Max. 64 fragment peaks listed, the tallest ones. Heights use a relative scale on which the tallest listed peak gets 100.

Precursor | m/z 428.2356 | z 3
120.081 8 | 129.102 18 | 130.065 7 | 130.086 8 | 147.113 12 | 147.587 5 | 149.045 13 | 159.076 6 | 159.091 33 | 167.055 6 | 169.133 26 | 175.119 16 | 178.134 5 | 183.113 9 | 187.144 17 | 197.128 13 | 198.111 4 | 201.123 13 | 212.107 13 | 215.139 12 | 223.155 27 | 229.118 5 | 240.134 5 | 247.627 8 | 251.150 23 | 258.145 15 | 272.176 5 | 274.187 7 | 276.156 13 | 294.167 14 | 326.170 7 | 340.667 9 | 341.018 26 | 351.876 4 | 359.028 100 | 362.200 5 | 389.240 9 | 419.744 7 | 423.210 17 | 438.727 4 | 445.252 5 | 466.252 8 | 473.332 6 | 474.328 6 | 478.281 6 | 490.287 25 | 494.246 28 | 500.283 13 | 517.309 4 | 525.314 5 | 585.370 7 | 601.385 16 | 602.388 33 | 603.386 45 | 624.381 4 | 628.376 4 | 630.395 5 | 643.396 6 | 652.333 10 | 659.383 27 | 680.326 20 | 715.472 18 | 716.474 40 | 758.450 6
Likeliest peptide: HLYEHLTLEK, probable, 90%
Mass error: +10.3 ppm; Share of listed intensity explained: 17%; Source protein: Breast cancer type 2 susceptibility protein (BRCA2, P51587); Measured neutral mass: 1281.685 Da; Specificity: one end was not made by the enzyme; Stretches of unproven order: H1-L2, Y3-L6
Marked peaks: {"129.102": "y1-H2O", "130.086": "y1-NH3", "147.113": "y1", "223.155": "a2", "251.150": "b2", "258.145": "y2-H2O", "276.156": "y2", "389.240": "y3", "490.287": "y4"}

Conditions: The biological source of the sample is Homo sapiens. Conditions of this sample: strain: HBMEC (human brain microvascular endothelial cells). Protein cleavage by trypsin. Acquisition details: instrument Q Exactive HF, fragmentation HCD.